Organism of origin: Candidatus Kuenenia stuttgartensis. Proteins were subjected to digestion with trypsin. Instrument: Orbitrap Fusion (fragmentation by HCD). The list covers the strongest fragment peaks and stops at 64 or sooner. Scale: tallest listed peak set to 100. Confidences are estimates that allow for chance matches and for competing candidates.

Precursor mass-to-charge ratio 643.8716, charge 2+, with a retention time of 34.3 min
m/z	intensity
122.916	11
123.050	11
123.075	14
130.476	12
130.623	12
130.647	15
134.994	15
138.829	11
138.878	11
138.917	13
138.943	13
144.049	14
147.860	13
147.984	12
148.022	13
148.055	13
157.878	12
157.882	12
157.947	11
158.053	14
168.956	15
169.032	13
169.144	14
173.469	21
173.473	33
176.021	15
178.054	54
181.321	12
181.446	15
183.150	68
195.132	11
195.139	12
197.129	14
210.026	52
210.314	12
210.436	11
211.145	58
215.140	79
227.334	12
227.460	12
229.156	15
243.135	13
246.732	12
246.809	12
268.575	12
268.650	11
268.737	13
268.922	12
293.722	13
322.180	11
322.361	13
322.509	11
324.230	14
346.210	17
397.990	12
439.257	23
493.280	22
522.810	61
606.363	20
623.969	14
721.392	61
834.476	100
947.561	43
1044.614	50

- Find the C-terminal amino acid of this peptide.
  The residue is lysine (K).

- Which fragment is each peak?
  215.140 → a2
243.135 → b2
322.180 → b3-H2O
324.230 → int(LPL)
346.210 → y3
439.257 → int(PLID)
493.280 → y4
522.810 → y9 2+
606.363 → y5
721.392 → y6
834.476 → y7
947.561 → y8
1044.614 → y9

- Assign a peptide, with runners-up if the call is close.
  ELPLIDLFAQK [0.99]